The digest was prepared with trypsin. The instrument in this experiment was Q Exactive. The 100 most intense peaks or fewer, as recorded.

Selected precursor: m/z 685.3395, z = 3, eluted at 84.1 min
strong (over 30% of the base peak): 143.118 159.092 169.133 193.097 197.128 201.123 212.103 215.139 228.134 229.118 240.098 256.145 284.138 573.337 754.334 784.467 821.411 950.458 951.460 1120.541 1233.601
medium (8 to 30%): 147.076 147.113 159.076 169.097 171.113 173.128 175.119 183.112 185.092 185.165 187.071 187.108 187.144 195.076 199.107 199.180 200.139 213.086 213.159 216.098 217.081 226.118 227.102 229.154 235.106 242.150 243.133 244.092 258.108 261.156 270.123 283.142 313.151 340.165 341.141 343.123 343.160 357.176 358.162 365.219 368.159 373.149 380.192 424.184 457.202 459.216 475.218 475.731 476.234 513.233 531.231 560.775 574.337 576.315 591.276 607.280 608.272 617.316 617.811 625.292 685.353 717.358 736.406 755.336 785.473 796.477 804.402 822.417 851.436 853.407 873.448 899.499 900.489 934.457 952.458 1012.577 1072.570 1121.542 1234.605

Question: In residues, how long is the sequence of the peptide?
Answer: Number of residues: 19.

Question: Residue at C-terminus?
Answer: K = lysine.

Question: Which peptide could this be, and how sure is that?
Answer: TGSPNPAPVPWPVYDQSNK (confidence 99%)

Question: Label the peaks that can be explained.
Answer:
y1+: 147.113
b2+: 159.076
Imm-W: 159.092
y2+: 261.156
internal NPA: 283.142
b4+: 343.160
internal PAPV: 365.219
internal PNPA: 380.192
b5+: 457.202
y4-NH3+: 459.216
internal PVYD: 475.218
y8++: 475.731
internal PNPAPV: 576.315
y5+: 591.276
b7-H2O+: 607.280
b7-NH3+: 608.272
b7+: 625.292
y6+: 754.334
y6+ iso1: 755.336
b9+: 821.411
b9+ iso1: 822.417
y7+: 853.407
y8+: 950.458
y8+ iso1: 951.460
y8+ iso2: 952.458
y10+: 1233.601
y10+ iso1: 1234.605

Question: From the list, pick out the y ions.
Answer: y1, y2, y5, y6, y7, y8 and y10.

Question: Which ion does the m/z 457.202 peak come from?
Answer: m/z: 457.202 | Ion: b5+ | Description: the first 5 residues (TGSPN), charge 1+

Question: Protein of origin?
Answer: Carboxylic ester hydrolase (ces2a, Q08BF1), residues 501 to 519 (shared; other genes: 1).